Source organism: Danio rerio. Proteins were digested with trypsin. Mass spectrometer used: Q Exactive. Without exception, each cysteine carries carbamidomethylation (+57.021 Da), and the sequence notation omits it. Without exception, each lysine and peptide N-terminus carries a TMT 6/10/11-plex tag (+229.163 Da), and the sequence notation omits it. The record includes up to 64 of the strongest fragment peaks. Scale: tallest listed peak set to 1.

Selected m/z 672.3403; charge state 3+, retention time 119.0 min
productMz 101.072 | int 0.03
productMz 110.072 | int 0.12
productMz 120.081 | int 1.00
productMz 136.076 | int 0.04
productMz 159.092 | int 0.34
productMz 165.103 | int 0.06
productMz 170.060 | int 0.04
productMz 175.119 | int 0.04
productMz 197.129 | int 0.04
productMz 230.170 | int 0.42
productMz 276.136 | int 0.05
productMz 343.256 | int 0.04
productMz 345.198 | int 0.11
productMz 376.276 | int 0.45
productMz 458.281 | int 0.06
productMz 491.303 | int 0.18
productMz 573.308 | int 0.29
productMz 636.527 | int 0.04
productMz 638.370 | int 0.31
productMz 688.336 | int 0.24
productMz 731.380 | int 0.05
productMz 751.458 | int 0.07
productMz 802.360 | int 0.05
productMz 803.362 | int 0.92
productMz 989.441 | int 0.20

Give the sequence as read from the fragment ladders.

Precursor: m/z 672.3403; charge: 3+; neutral mass: 2013.999 Da.

Start at 19.018 (water plus a proton) and follow the y series from the C-terminus:
y1 376.276: +357.258 = K(+229.16)
y2 491.303: +115.027 = D
y3 638.370: +147.067 = F
y4 751.458: +113.088 = L/I
The whole peptide (MH+) lies 1263.55 above the last y ion, matching residues not identified by this step

The b ladder begins at 1.007 (a proton) and is read from the N-terminus:
b1 345.198: +344.191 = D with the terminal +229.16
b2 458.281: +113.083 = L/I
b3 573.308: +115.027 = D
b4 688.336: +115.028 = D
b5 803.362: +115.026 = D
b6 989.441: +186.079 = W

b 989.441 plus y 751.458 differs from the neutral mass plus two protons by 275.11 = a gap that fits F + Q (order open)

These steps get as far as DLDDDW{275.11}LFDK, leaving the gaps open. L is written for L/I.

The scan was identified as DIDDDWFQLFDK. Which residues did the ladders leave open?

The gap of 275.11 is FQ, calculated 275.127.
The peptide's calculated mass is 2014.009 Da.

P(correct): 99%
Ion assignments: 101.072 [imm Q], 120.081 [imm F], 159.092 [imm W], 230.170 [whole tag], 276.136 [internal FQ], 345.198 [b1], 376.276 [y1], 458.281 [b2], 491.303 [y2], 573.308 [b3], 638.370 [y3], 688.336 [b4], 751.458 [y4], 803.362 [b5], 989.441 [b6]